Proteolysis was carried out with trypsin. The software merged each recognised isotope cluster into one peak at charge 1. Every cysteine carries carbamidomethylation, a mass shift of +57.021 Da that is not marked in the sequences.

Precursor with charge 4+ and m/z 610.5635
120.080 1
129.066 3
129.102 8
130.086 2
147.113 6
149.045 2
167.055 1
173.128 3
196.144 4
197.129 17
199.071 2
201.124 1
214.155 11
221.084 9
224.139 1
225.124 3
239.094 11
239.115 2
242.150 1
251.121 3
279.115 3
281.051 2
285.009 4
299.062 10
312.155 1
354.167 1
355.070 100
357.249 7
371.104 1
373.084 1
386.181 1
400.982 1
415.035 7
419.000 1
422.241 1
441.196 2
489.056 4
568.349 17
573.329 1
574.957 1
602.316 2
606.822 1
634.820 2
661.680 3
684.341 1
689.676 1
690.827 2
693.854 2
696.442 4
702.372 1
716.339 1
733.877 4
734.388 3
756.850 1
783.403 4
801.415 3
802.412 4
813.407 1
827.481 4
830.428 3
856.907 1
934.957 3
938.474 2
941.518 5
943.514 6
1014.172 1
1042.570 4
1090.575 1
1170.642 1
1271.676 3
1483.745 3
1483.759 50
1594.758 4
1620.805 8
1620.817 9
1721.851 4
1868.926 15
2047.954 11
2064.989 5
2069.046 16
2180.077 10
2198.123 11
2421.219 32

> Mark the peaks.
y1 +K at 147.113, y3 +PL at 357.249, y5 +PN at 568.349, y6 +K at 696.442, y7 +M at 827.481, y8 +N at 941.518, y9 +T at 1042.570, y10 +Q at 1170.642, y11 +T at 1271.676, y12(2+) +D at 693.854, y13 +P at 1483.759, y14 +H at 1620.817, y15 +T at 1721.851, y16 +F at 1868.926, y18 +SI at 2069.046, b2 +QI at 242.150, y1-18 at 129.102, y1-17 at 130.086, y13-17(2+) at 733.877, b2-18 at 224.139, b2-17 at 225.124, b3-17 at 354.167, b4-17 at 441.196, b7-18 at 801.415, b8-18 at 938.474, b12-17(2+) at 690.827, b14-18 at 1594.758, b18-18 at 2064.989, a2 at 214.155, SI-28 internal at 173.128, SI internal at 201.124, TH internal at 239.115, FTH internal at 386.181, PNPL internal at 422.241, imm. F at 120.080

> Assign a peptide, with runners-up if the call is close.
{"QIESIFTHPDTQTNMKPNPLK": 0.99}

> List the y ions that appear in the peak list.
y1, y3, y5, y6, y7, y8, y9, y10, y11, y12, y13, y14, y15, y16 and y18.

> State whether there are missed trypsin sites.
No, none.

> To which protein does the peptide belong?
Uncharacterized protein LOC113505376 (LOC113505376, A0A7E5WTE1, Trichoplusia ni), residues 641 to 661.